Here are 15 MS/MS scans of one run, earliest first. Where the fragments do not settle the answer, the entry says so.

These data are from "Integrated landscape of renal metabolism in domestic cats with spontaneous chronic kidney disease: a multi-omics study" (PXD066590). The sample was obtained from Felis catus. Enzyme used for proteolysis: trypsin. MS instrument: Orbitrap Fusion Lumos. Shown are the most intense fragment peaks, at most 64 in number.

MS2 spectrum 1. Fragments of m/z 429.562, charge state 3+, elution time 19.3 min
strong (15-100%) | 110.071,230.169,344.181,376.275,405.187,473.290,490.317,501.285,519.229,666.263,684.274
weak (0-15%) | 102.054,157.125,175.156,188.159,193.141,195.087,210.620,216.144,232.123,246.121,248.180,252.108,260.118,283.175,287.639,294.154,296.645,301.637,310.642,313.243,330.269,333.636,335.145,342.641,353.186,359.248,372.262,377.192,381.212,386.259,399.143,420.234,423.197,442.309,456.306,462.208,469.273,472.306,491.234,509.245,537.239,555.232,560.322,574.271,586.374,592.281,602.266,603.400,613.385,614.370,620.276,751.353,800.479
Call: EGVHGGM[Oxidation]INK[TMT6plex]
Assignment confidence: 99%
Elemental formula: C51[13C]4H92N15[15N]O17S
Matched intensity: 67%
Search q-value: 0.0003
Matched peaks: 519.229 -> b6-H2O, 490.317 -> y2, 376.275 -> y1, 230.169 -> whole tag, 666.263 -> b7-H2O, 110.071 -> imm(H), 473.290 -> y2-NH3, 684.274 -> b7, 405.187 -> b4-H2O, 537.239 -> b6, 462.208 -> b5-H2O, 603.400 -> y3, 620.276 -> b7-CH4SO, 399.143 -> internal HGGM[Oxidation], 252.108 -> internal HGG, 260.118 -> b6-H2O^2+, 423.197 -> b4, 195.087 -> internal HG, 102.054 -> a1, 800.479 -> y6-CH4SO, 333.636 -> b7-H2O^2+, 472.306 -> y2-H2O, 586.374 -> y3-NH3, 509.245 -> a6, 359.248 -> y1-NH3, 342.641 -> b7^2+, 294.154 -> internal GVH

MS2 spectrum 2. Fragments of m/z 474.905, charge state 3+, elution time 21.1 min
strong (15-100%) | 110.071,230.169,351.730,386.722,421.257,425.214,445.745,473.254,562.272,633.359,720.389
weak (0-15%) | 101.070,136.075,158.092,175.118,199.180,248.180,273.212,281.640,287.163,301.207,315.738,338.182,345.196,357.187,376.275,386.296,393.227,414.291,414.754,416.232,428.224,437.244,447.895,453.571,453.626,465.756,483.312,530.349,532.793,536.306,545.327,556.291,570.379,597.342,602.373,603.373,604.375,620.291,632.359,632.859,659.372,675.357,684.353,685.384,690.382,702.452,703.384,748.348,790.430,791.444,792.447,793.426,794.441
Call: [TMT6plex]-DAGM[Oxidation]QLHSYR
Assignment confidence: 75%
Close rivals: none of these, probability 25%
Matched peaks: 562.272 -> y4, 230.169 -> whole tag, 110.071 -> imm(H), 425.214 -> y3, 473.254 -> b3, 175.118 -> y1, 453.571 -> precursor-CH4SO^3+, 281.640 -> y4^2+, 675.357 -> y5, 556.291 -> b4-CH4SO, 345.196 -> b1, 684.353 -> b5-CH4SO, 620.291 -> b4, 416.232 -> b2, 748.348 -> b5, 338.182 -> y2, 101.070 -> imm(Q), 158.092 -> y1-NH3, 136.075 -> imm(Y)

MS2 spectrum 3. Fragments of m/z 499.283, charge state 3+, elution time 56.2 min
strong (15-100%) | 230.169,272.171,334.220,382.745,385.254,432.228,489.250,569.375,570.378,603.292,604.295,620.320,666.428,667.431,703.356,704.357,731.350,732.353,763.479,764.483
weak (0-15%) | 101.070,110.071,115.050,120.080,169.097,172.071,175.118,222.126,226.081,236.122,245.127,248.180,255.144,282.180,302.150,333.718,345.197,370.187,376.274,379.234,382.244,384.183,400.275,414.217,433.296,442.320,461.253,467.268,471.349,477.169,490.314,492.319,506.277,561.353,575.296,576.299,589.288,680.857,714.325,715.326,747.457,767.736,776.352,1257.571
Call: [TMT6plex]-DSGNQPPALLPR picked at isotope +2
Assignment confidence: 99%
Elemental formula: C62[13C]4H109N18[15N]O20
Matched intensity: 78%
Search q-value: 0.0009
Matched peaks: 667.431 -> y6 M+1, 666.428 -> y6, 489.250 -> b3, 764.483 -> y7 M+1, 732.353 -> b5 M+1, 604.295 -> b4 M+1, 603.292 -> b4, 763.479 -> y7, 731.350 -> b5, 432.228 -> b2, 230.169 -> whole tag, 704.357 -> a5 M+1, 334.220 -> y6^2+ M+1, 570.378 -> y5 M+1, 569.375 -> y5, 382.745 -> y7^2+ M+1, 703.356 -> a5, 385.254 -> y3, 272.171 -> y2, 175.118 -> y1, 255.144 -> y2-NH3, 282.180 -> internal PAL, 576.299 -> a4 M+1, 715.326 -> b5-NH3 M+1, 414.217 -> b2-H2O, 345.197 -> b1, 101.070 -> imm(Q), 575.296 -> a4, 379.234 -> internal PPAL, 714.325 -> b5-NH3, 333.718 -> y6^2+, 382.244 -> y7^2+, 461.253 -> a3, 492.319 -> internal PPALL

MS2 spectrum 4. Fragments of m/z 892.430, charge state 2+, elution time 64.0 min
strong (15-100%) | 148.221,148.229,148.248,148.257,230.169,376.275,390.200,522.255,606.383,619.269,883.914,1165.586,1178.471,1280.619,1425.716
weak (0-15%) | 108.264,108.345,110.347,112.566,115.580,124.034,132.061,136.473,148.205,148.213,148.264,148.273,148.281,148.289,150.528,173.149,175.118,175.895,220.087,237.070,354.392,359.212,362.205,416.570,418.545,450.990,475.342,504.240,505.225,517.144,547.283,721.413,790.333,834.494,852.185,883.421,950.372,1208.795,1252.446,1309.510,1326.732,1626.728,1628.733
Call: [TMT6plex]-C[Carbamidomethyl]NN[Deamidated]GNC[Carbamidomethyl]IDMVK[TMT6plex]
Assignment confidence: 99%
Elemental formula: C66[13C]8H124N18[15N]2O24S3
Matched intensity: 59%
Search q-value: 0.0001
Matched peaks: 619.269 -> b3, 1165.586 -> y8, 230.169 -> whole tag, 606.383 -> y3, 376.275 -> y1, 1178.471 -> b8, 883.914 -> precursor-NH3^2+, 1280.619 -> y9, 390.200 -> b1, 504.240 -> b2, 950.372 -> b6, 475.342 -> y2, 1309.510 -> b9, 834.494 -> y5, 790.333 -> b5, 721.413 -> y4, 362.205 -> a1, 883.421 -> precursor-H2O^2+

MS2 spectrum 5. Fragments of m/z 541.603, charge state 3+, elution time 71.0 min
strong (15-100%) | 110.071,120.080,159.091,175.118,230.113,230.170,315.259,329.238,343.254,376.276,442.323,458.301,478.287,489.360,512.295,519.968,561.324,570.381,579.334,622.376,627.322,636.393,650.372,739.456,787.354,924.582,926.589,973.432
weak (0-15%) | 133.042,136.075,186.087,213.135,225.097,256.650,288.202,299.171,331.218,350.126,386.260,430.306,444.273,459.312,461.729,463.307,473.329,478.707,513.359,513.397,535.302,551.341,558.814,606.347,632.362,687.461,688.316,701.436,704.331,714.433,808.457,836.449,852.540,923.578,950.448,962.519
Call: [TMT6plex]-TFTAWC[Carbamidomethyl]N[Deamidated]SHLR
Assignment confidence: 99%
Elemental formula: C69[13C]4H108N19[15N]O20S
Matched intensity: 55%
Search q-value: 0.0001
Matched peaks: 230.170 -> whole tag, 159.091 -> imm(W), 650.372 -> b4, 787.354 -> y6, 512.295 -> y4, 579.334 -> b3, 627.322 -> y5, 110.071 -> imm(H), 478.287 -> b2, 120.080 -> imm(F), 622.376 -> a4, 561.324 -> b3-H2O, 175.118 -> y1, 973.432 -> y7, 478.707 -> y7-NH3^2+, 133.042 -> imm(C(cam)), 836.449 -> b5, 256.650 -> y4^2+, 808.457 -> a5, 551.341 -> a3, 632.362 -> b4-H2O, 213.135 -> y3^2+, 225.097 -> internal SH, 331.218 -> b1, 288.202 -> y2

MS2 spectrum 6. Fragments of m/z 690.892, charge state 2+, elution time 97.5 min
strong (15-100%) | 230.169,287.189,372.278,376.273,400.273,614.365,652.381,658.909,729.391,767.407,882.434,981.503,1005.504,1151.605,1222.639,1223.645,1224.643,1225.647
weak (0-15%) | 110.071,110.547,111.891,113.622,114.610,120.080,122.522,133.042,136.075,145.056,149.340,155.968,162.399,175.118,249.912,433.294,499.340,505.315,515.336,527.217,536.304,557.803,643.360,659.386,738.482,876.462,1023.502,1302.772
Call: [TMT6plex]-GLVDDFEK[TMT6plex]
Assignment confidence: 99%
Elemental formula: C57[13C]8H103N11[15N]2O19
Matched intensity: 57%
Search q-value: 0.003
Matched peaks: 230.169 -> whole tag, 729.391 -> b5, 376.273 -> y1, 652.381 -> y3, 614.365 -> b4, 767.407 -> y4, 400.273 -> b2, 287.189 -> b1, 1005.504 -> b7, 981.503 -> y6, 882.434 -> y5, 372.278 -> a2, 876.462 -> b6, 499.340 -> b3, 505.315 -> y2, 120.080 -> imm(F)

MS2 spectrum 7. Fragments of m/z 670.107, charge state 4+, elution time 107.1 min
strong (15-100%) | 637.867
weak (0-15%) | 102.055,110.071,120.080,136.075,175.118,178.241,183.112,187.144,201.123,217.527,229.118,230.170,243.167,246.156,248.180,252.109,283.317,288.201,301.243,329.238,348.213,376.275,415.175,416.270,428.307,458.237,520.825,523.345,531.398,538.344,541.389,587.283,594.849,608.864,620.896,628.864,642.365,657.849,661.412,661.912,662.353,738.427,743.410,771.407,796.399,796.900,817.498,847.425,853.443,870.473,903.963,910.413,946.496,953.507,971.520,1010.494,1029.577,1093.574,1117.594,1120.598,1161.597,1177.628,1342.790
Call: [TMT6plex]-VSPEEVTIYNHPDVQAELHIR picked at isotope +2
Assignment confidence: 99%
Elemental formula: C116[13C]4H188N31[15N]O37
Matched intensity: 33%
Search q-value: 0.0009
Matched peaks: 771.407 -> b5, 642.365 -> b4, 1177.628 -> y10, 416.270 -> b2, 230.170 -> whole tag, 329.238 -> b1, 110.071 -> imm(H), 136.075 -> imm(Y), 102.055 -> imm(E), 175.118 -> y1, 953.507 -> b7-H2O, 301.243 -> a1, 796.900 -> y13^2+ M+1, 870.473 -> b6, 657.849 -> y11^2+, 738.427 -> y6, 538.344 -> y4, 743.410 -> a5, 288.201 -> y2, 796.399 -> y13^2+, 971.520 -> b7

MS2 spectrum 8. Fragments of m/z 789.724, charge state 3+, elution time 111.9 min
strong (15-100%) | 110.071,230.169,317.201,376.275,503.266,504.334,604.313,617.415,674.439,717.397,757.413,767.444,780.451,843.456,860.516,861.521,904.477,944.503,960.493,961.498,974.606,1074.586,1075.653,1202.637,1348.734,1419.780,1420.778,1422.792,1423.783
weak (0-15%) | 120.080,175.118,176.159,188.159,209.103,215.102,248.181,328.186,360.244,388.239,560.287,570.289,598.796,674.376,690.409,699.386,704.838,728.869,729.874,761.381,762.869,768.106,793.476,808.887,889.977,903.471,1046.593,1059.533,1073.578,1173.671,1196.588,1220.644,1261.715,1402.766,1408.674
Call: VDLFYLHAPDHDTPVEETLR
Assignment confidence: 90%
Elemental formula: C107H159N27O34
Matched intensity: 14%
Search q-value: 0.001
Matched peaks: 843.456 -> y7, 110.071 -> imm(H), 944.503 -> y8, 1408.674 -> y12, 328.186 -> b3, 120.080 -> imm(F), 215.102 -> b2, 175.118 -> y1, 1059.533 -> y9, 1196.588 -> y10, 808.887 -> y14^2+, 598.796 -> y10^2+, 704.838 -> y12^2+

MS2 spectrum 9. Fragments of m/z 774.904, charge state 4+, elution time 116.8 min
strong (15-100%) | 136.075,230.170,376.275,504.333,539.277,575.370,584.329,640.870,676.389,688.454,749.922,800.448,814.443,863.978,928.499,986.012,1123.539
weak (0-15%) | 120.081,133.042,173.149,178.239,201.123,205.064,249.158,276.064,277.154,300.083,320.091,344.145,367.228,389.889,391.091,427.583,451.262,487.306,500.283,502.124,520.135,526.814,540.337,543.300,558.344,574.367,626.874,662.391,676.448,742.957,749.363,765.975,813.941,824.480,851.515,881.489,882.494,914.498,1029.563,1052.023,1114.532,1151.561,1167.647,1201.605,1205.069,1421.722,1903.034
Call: [TMT6plex]-HGDGVK[TMT6plex]DIAFEVEDC[Carbamidomethyl]DYIAQK[TMT6plex]
Assignment confidence: 75%
Close rivals: none of these, probability 25%
Matched peaks: 575.370 -> y3, 814.443 -> b11^2+, 1123.539 -> b16^2+, 676.389 -> b9^2+, 376.275 -> y1, 504.333 -> y2, 584.329 -> b7^2+, 749.922 -> b10^2+, 136.075 -> imm(Y), 863.978 -> b12^2+, 986.012 -> b14^2+, 640.870 -> b8^2+, 230.170 -> whole tag, 688.454 -> y4, 928.499 -> b13^2+, 539.277 -> b3, 487.306 -> y2-NH3, 451.262 -> b9^3+, 427.583 -> b8^3+, 543.300 -> b11^3+, 558.344 -> y3-NH3, 120.081 -> imm(F), 1205.069 -> b17^2+, 749.363 -> b16^3+, 276.064 -> internal DC[Carbamidomethyl], 391.091 -> internal DC[Carbamidomethyl]D, 367.228 -> b1, 389.889 -> b7^3+, 851.515 -> y5, 526.814 -> b6^2+, 1201.605 -> y16^2+, 1114.532 -> b16-H2O^2+, 1167.647 -> b7, 249.158 -> internal YI-CO, 133.042 -> imm(C(cam)), 344.145 -> internal VED, 277.154 -> internal YI, 520.135 -> internal EDC[Carbamidomethyl]D, 500.283 -> b10^3+

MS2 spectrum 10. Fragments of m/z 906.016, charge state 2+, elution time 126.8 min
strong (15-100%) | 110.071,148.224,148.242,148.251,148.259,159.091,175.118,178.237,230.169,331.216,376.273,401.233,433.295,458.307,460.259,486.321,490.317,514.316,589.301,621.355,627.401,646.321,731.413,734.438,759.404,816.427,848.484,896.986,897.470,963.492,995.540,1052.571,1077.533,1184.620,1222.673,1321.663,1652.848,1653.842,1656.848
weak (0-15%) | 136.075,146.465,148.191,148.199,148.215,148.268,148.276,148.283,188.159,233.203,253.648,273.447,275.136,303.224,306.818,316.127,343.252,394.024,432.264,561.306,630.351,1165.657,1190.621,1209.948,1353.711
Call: [TMT6plex]-GNILPINTEGN[Deamidated]IGIR
Assignment confidence: 99%
Elemental formula: C76[13C]4H136N21[15N]O25
Matched intensity: 27%
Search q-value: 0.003
Matched peaks: 230.169 -> whole tag, 1184.620 -> y11, 458.307 -> y4, 627.401 -> b4, 514.316 -> b3, 759.404 -> y7, 401.233 -> b2, 175.118 -> y1, 486.321 -> a3, 1353.711 -> b11, 630.351 -> y6

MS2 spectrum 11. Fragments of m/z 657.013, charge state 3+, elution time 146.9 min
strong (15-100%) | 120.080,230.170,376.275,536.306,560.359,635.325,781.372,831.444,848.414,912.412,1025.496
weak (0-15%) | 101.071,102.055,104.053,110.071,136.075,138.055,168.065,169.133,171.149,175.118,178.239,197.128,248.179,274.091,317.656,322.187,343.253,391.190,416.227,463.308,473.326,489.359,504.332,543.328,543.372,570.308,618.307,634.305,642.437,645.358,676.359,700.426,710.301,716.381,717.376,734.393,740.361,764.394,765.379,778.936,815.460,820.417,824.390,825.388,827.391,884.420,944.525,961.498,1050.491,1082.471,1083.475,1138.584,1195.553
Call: [TMT6plex]-M[Oxidation]QEFMILPVGAANFR
Assignment confidence: 99%
Elemental formula: C86[13C]4H142N21[15N]O23S2
Matched intensity: 56%
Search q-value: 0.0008
Matched peaks: 831.444 -> y8, 912.412 -> b5, 781.372 -> b4, 120.080 -> imm(F), 635.325 -> y6, 230.170 -> whole tag, 1025.496 -> b6, 848.414 -> b5-CH4SO, 169.133 -> internal PV-CO, 944.525 -> y9, 734.393 -> y7, 961.498 -> b6-CH4SO, 717.376 -> b4-CH4SO, 197.128 -> internal PV, 416.227 -> y8^2+, 175.118 -> y1, 1138.584 -> b7, 634.305 -> b3, 104.053 -> imm(M), 884.420 -> a5, 102.055 -> imm(E), 322.187 -> y2, 101.071 -> imm(Q), 570.308 -> b3-CH4SO

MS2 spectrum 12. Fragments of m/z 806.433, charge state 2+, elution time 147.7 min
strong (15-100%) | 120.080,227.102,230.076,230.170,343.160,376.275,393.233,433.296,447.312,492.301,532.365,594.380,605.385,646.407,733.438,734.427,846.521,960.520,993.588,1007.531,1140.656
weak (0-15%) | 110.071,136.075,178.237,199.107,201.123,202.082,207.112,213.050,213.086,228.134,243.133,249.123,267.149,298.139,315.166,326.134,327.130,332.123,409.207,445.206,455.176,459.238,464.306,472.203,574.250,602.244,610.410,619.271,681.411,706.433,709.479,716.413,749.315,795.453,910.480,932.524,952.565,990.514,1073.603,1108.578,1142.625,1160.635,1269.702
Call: DNLEFFLSNVGK[TMT6plex]
Assignment confidence: 99%
Elemental formula: C71[13C]4H115N16[15N]O22
Matched intensity: 53%
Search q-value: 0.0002
Matched peaks: 433.296 -> y2, 733.438 -> y5, 230.076 -> b2, 120.080 -> imm(F), 376.275 -> y1, 230.170 -> whole tag, 846.521 -> y6, 993.588 -> y7, 646.407 -> y4, 532.365 -> y3, 343.160 -> b3, 1140.656 -> y8, 472.203 -> b4, 243.133 -> internal LE, 455.176 -> b4-NH3, 202.082 -> a2, 315.166 -> a3, 716.413 -> y5-NH3, 213.050 -> b2-NH3, 602.244 -> b5-NH3, 1269.702 -> y9, 228.134 -> internal NL, 326.134 -> b3-NH3, 619.271 -> b5, 201.123 -> internal LS, 749.315 -> b6-NH3

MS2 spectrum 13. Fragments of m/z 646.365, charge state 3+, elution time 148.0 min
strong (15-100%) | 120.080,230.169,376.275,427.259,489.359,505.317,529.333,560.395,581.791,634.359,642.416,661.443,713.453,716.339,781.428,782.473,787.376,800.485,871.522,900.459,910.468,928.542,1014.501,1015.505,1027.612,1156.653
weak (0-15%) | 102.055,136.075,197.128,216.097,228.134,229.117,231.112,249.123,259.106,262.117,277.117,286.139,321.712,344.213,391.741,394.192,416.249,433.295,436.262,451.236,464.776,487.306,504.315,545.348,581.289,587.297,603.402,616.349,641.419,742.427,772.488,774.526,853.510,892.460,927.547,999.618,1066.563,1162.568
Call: [TMT6plex]-NAGDEALN[Deamidated]FITAIK[TMT6plex] picked at isotope +1
Assignment confidence: 70%
Close rivals: [TMT6plex]-NAGDEALNFITAIK[TMT6plex] picked at isotope +2, probability 15%
Matched peaks (top candidate): 376.275 -> y1, 120.080 -> imm(F), 661.443 -> y4, 787.376 -> b6, 230.169 -> whole tag, 489.359 -> y2, 716.339 -> b5, 560.395 -> y3, 900.459 -> b7, 587.297 -> b4, 774.526 -> y5, 102.055 -> imm(E), 344.213 -> b1

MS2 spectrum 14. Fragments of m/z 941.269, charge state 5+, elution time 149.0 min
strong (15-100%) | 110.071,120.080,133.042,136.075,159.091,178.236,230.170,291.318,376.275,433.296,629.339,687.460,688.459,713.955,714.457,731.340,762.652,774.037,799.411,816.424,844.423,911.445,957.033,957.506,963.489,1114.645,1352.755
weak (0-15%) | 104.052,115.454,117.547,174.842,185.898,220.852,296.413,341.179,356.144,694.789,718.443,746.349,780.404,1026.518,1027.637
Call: [TMT6plex]-AEDEGIIC[Carbamidomethyl]VEGMAGGAVHIDYNC[Carbamidomethyl]VPSVIYTHPEVAWVGK[TMT6plex] picked at isotope +1
Assignment confidence: 55%
Close rivals: [TMT6plex]-AEDEGIIC[Carbamidomethyl]VEGMAGGAVHIDYN[Deamidated]C[Carbamidomethyl]VPSVIYTHPEVAWVGK[TMT6plex], probability 5%; none of these, probability 40%
Matched peaks (top candidate): 844.423 -> b6, 1114.645 -> y8, 376.275 -> y1, 230.170 -> whole tag, 731.340 -> b5, 957.506 -> b7, 433.296 -> y2, 816.424 -> a6, 110.071 -> imm(H), 133.042 -> imm(C(cam)), 136.075 -> imm(Y), 1352.755 -> y10, 159.091 -> imm(W), 718.443 -> y4, 104.052 -> imm(M)

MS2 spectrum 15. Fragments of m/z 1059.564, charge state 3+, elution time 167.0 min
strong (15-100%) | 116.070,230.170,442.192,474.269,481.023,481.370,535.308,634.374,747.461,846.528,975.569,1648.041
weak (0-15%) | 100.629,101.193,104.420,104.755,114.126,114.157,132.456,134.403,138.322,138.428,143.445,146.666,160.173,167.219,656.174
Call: [TMT6plex]-FSAVLVEPPPLSLPGAGLSAQELSSGPGDGP picked at isotope +1
Assignment confidence: 60%
Close rivals: none of these, probability 40%
Matched peaks: 975.569 -> b7, 747.461 -> b5, 846.528 -> b6, 634.374 -> b4, 535.308 -> b3, 230.170 -> whole tag, 442.192 -> y5, 116.070 -> y1